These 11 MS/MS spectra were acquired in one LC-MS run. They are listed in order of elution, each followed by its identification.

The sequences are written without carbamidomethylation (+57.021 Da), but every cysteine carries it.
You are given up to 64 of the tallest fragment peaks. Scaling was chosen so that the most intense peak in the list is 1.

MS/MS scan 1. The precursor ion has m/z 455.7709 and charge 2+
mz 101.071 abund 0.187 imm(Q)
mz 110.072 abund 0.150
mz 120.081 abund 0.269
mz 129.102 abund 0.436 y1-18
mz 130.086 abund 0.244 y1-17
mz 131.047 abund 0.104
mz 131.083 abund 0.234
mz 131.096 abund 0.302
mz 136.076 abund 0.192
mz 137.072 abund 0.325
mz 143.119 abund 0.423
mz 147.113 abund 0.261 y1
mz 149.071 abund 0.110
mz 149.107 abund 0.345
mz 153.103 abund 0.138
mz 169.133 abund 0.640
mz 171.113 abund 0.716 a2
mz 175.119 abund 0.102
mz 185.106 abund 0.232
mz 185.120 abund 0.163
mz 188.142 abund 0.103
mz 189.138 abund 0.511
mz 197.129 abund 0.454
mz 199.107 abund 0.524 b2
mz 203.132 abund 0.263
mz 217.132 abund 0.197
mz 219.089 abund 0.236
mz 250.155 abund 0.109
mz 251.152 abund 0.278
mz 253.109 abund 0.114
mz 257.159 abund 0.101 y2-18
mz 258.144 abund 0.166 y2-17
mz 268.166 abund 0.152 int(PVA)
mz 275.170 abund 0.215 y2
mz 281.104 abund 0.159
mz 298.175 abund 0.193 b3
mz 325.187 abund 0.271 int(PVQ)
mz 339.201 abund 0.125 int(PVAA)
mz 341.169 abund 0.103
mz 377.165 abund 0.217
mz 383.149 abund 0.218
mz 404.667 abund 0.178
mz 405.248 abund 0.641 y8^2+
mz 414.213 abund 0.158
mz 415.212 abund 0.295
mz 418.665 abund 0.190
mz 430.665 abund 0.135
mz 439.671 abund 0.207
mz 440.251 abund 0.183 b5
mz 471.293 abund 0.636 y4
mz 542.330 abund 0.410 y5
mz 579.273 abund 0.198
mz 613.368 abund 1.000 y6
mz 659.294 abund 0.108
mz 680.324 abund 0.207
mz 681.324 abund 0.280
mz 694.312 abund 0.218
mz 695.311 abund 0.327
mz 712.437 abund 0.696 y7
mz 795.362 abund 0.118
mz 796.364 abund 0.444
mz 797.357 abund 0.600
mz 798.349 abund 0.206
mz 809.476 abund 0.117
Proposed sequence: TPVAAPVQK 99%
Chemical formula: C41H71N11O12

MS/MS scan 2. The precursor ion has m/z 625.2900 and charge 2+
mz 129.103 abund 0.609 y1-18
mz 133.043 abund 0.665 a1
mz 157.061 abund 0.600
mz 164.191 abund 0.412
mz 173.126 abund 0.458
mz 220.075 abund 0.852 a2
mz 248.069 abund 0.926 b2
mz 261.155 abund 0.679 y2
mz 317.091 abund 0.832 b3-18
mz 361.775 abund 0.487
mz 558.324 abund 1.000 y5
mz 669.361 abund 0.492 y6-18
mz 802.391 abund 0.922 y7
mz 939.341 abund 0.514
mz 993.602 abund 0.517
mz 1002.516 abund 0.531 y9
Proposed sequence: CSSLDEPTVNK 90%
Chemical formula: C50H84N14O21S

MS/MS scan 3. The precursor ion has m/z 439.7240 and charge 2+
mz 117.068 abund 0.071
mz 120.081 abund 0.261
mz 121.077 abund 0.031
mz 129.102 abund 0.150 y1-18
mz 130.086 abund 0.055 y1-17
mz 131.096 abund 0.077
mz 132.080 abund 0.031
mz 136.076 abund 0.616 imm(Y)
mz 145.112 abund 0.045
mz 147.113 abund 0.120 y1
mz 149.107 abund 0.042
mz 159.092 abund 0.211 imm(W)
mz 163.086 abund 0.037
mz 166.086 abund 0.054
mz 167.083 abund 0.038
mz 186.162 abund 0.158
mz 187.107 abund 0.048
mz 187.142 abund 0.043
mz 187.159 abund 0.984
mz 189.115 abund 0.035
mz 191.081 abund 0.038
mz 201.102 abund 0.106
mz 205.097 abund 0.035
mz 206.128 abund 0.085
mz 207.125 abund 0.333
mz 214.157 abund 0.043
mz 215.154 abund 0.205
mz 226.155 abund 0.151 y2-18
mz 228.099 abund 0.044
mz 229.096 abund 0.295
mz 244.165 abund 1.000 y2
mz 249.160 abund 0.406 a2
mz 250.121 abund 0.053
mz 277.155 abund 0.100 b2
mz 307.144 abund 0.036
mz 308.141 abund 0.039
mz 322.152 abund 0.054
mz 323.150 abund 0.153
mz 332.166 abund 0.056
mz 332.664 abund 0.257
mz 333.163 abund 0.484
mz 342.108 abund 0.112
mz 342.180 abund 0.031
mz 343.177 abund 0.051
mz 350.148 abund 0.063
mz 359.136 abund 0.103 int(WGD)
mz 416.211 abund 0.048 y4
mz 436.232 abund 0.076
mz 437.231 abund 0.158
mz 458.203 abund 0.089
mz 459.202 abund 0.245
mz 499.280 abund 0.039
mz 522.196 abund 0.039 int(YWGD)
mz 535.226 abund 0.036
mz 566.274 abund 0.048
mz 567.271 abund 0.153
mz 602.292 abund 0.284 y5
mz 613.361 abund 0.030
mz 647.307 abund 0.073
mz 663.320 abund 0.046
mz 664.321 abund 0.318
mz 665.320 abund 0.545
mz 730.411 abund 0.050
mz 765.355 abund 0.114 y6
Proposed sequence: IYWGDPK 98%
Chemical formula: C43H59N9O11

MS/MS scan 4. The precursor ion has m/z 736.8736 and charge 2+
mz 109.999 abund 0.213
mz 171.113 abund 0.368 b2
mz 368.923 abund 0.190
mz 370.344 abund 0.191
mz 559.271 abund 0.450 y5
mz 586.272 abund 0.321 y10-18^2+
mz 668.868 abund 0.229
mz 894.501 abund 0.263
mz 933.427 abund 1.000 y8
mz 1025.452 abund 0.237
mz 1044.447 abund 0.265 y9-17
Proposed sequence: VALQQPNYPDAEK 90%
Chemical formula: C65H101N17O22

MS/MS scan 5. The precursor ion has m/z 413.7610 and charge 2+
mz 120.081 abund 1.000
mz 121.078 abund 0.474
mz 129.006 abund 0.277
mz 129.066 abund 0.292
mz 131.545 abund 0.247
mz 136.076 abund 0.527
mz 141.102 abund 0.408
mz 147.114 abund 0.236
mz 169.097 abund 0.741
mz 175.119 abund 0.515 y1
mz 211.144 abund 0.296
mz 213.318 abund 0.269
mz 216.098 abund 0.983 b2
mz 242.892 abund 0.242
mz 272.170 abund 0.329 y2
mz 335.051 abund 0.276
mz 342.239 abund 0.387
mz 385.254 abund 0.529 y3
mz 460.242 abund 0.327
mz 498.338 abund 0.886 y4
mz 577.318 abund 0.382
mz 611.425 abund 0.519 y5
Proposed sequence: TNILLPR 99%
Chemical formula: C37H67N11O10

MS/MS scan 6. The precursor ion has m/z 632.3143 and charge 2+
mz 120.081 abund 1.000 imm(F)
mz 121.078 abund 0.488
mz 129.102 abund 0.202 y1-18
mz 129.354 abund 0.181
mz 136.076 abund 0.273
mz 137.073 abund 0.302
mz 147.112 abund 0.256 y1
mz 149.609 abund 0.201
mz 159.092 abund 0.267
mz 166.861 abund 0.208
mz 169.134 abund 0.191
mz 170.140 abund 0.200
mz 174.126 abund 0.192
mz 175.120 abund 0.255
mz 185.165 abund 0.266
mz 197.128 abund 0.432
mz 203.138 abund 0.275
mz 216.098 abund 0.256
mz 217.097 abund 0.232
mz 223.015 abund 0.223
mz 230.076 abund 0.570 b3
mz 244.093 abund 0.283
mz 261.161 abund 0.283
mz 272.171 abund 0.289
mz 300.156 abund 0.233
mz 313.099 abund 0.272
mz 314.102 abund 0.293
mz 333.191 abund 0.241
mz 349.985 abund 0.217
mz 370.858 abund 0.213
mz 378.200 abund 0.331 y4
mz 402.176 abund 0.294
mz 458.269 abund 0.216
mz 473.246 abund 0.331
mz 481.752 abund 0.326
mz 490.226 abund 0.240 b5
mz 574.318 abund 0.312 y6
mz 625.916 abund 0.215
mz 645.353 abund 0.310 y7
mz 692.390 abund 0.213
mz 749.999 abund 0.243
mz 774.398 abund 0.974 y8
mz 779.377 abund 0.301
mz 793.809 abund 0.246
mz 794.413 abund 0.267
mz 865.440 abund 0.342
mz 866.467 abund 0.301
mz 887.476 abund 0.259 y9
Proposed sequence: GGDFLEAPVSGSK 99%
Chemical formula: C55H86N14O20

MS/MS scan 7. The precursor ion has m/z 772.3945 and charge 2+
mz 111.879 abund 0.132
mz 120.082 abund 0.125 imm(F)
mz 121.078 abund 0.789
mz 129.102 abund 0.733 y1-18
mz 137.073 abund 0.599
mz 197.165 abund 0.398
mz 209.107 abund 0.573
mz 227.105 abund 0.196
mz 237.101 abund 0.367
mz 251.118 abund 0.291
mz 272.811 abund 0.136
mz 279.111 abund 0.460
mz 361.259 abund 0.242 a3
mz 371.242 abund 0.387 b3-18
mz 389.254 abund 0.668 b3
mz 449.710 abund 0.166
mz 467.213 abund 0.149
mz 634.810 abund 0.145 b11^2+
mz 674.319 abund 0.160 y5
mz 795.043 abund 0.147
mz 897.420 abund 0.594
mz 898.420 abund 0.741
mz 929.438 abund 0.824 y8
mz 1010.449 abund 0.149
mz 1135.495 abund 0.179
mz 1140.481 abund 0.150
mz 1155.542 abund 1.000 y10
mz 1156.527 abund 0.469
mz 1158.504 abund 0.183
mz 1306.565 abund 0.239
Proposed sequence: KFIPEPGTPDWEK 90%
Chemical formula: C73H106N16O21

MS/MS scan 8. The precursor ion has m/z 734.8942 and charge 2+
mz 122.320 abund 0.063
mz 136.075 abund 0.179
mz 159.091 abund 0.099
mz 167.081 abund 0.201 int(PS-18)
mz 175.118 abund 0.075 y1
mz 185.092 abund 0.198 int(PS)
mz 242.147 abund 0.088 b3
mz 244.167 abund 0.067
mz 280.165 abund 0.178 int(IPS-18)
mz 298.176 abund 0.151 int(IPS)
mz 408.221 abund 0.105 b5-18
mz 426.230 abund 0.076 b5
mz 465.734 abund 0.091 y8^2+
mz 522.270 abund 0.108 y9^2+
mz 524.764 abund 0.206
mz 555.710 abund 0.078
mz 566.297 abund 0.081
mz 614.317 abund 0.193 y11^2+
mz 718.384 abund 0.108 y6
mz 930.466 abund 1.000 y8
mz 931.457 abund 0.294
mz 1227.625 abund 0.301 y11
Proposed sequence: GAIPSLPDQNTISR 90%
Chemical formula: C62H105N19O22

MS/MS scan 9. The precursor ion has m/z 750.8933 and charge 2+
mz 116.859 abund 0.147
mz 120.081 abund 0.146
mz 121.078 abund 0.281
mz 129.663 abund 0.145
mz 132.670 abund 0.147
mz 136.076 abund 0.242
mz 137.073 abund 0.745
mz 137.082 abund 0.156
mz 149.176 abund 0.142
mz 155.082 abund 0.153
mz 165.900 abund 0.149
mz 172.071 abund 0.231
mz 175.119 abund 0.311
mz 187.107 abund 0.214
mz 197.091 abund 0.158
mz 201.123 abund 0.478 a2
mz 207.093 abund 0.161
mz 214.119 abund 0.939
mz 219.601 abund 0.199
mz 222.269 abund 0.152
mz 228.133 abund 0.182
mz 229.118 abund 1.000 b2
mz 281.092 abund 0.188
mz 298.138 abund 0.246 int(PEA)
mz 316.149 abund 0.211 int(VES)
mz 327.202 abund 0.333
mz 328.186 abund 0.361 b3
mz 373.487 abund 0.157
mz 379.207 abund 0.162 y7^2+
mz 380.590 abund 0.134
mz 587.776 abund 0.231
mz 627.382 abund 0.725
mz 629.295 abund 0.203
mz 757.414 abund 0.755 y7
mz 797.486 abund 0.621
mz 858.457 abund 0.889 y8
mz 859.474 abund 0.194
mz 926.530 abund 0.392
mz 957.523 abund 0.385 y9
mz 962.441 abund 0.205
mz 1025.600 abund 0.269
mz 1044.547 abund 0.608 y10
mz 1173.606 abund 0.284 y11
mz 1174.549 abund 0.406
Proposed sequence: LDVESVTPEALAEK 90%
Chemical formula: C65H109N15O25

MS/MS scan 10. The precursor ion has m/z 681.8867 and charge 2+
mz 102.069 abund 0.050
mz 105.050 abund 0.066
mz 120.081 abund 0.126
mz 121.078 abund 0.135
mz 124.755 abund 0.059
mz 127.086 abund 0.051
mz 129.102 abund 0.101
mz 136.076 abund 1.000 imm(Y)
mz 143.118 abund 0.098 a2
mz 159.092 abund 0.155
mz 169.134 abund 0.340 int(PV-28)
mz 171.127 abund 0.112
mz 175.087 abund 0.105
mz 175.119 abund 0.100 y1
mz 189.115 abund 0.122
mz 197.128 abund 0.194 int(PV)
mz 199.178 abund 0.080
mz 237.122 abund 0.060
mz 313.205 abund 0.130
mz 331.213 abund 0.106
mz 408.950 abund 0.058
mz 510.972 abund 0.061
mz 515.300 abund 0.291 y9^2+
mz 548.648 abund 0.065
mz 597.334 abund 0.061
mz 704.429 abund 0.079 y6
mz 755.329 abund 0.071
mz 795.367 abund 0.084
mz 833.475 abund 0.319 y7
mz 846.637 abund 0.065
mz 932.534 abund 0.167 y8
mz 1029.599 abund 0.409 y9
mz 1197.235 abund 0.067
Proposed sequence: GLYPVETITTIR 90%
Chemical formula: C62H103N15O19

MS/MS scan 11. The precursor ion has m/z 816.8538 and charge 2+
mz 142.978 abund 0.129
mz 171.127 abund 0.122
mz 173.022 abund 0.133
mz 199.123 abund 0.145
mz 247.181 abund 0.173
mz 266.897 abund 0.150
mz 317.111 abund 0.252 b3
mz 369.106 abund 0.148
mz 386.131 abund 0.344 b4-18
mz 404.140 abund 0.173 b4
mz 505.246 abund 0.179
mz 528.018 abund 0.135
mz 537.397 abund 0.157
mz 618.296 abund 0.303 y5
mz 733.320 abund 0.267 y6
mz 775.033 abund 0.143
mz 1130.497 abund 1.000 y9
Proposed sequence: SNDSVSFYDWAEGR 90%
Chemical formula: C71H97N19O26

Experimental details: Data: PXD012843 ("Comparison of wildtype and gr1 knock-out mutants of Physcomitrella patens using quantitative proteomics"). Taxon: Physcomitrium patens. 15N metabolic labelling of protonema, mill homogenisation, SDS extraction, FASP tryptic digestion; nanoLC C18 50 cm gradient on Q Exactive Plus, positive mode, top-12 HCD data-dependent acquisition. Recorded for this sample: material: protonema; treatment: high light; time: 1 h; mixed genotypes: wild type background (plastid roGFP2 sensor line) and gr1 knockout. The sample was digested using trypsin. How were the ions fragmented? By HCD.